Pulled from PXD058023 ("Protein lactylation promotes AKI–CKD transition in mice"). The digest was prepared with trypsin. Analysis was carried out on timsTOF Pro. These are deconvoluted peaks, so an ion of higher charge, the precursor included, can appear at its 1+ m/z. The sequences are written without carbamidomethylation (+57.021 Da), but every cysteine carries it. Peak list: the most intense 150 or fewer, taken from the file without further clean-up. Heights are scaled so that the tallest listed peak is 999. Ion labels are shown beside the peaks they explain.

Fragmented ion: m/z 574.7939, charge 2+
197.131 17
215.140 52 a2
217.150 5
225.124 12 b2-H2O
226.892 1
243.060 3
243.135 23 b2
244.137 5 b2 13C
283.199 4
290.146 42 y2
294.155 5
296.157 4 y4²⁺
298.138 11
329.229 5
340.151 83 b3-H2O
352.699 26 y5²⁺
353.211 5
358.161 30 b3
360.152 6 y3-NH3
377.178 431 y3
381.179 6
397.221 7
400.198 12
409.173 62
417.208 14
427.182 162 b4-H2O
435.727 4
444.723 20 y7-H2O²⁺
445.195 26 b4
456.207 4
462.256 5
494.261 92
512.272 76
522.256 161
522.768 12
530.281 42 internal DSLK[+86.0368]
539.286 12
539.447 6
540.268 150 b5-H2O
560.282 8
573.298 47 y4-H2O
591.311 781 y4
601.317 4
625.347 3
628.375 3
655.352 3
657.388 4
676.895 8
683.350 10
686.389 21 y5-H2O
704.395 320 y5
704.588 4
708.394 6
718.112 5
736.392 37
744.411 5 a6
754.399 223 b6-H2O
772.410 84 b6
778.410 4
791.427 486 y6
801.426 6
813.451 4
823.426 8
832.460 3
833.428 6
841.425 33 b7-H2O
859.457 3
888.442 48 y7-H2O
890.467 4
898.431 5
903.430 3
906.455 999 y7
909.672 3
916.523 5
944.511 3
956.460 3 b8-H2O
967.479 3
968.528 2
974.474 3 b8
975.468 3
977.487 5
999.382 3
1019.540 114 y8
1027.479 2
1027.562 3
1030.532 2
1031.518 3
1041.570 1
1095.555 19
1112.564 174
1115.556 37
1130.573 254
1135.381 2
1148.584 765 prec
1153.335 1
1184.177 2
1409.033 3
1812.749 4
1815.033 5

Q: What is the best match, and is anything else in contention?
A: ELDSLK[+86.0368]SDR
Probability correct: 90%

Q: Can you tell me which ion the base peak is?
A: For m/z 906.455, the assignment is y7: the last 7 residues (DSLKSDR), charge 1+.

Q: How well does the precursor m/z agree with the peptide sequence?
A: Calc. m/z 574.7933, error +1.0 ppm.